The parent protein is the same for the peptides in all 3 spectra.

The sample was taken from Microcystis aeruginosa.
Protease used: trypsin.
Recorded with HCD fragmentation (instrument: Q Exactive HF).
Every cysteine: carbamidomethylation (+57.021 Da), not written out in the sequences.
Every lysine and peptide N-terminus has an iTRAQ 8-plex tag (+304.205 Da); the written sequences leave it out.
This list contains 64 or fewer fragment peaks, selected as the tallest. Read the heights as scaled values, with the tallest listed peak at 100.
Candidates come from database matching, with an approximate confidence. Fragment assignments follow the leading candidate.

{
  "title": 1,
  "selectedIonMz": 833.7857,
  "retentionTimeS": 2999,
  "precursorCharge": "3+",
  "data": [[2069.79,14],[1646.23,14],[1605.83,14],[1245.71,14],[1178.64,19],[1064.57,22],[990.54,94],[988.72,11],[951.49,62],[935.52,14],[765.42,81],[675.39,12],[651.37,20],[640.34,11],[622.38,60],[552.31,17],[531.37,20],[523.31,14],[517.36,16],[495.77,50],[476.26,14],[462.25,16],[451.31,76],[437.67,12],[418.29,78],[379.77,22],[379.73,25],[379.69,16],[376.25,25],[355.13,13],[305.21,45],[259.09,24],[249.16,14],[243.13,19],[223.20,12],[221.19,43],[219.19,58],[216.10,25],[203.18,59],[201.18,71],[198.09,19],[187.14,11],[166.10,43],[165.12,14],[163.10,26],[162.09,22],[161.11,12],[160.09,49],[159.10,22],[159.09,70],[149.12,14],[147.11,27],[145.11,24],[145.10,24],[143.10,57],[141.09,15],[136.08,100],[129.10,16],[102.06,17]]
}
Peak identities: 451.31 y_1 +K, 622.38 y_3 +GN, 376.25 b_1 +A, 523.31 b_2 +F, 651.37 b_3 +Q, 951.49 b_5 +NW, 1064.57 b_6 +I, 102.06 immonium E, 159.09 immonium W, 305.21 cleaved tag
Peptide candidates:
* AFQNWINTIEENIGNK | very high

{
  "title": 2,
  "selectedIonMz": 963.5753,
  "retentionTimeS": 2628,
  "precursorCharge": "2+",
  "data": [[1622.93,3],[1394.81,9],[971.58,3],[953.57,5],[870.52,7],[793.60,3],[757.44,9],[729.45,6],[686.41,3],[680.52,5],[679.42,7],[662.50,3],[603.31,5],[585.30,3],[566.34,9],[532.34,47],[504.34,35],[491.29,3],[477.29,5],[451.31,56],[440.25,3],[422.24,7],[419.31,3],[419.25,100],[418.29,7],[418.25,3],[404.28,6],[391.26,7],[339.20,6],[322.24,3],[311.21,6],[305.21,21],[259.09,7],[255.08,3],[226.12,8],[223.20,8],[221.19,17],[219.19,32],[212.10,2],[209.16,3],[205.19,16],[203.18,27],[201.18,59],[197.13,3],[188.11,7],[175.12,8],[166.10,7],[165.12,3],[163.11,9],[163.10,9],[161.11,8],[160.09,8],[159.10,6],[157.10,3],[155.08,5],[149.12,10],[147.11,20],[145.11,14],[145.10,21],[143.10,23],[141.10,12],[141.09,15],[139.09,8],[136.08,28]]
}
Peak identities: 451.31 y_1 +K, 566.34 y_2 +D, 679.42 y_3 +L, 1394.81 y_10, 419.25 b_1 +N, 532.34 b_2 +L, 686.41 b_4 +PG, 757.44 b_5 +A, 870.52 b_6 +I, 971.58 b_7 +T, 953.57 b_7-H2O, 391.26 a_1, 504.34 a_2, 729.45 a_5, 155.08 internal PG, 226.12 internal PGA, 339.20 internal LPGA, 603.31 internal PGAITY, 136.08 immonium Y, 305.21 cleaved tag
Peptide candidates:
* NLPGAITYLLDK | very high

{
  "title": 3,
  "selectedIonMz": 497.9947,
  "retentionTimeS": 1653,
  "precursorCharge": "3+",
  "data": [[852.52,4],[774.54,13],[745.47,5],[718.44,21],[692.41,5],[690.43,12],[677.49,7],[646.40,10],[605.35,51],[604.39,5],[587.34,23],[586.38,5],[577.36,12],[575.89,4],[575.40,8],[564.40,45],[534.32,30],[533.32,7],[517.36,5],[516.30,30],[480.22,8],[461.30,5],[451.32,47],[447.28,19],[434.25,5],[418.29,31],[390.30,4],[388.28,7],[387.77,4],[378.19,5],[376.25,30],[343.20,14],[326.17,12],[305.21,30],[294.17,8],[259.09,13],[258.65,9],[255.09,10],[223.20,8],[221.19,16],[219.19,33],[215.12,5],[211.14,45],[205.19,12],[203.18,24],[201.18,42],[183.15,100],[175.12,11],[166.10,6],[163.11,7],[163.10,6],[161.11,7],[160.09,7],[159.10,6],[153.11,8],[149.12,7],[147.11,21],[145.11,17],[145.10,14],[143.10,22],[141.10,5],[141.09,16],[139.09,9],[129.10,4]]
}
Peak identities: 451.32 y_1 +K, 564.40 y_2 +L, 677.49 y_3 +I, 774.54 y_4 +P, 387.77 y_4++, 376.25 b_1 +A, 447.28 b_2 +A, 534.32 b_3 +S, 605.35 b_4 +A, 718.44 b_5 +L, 516.30 b_3-H2O, 587.34 b_4-H2O, 577.36 a_4, 343.20 internal ASAL, 305.21 cleaved tag
Peptide candidates:
* AASALPILK | very high

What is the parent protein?
Regulatory protein CII (MAE_18750, B0JWL7).

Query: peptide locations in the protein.
NLPGAITYLLDK (131-142), AASALPILK (204-212), AFQNWINTIEENIGNK (243-258).

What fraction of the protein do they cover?
The sequence coverage is 37 of 354 residues, equal to 10%.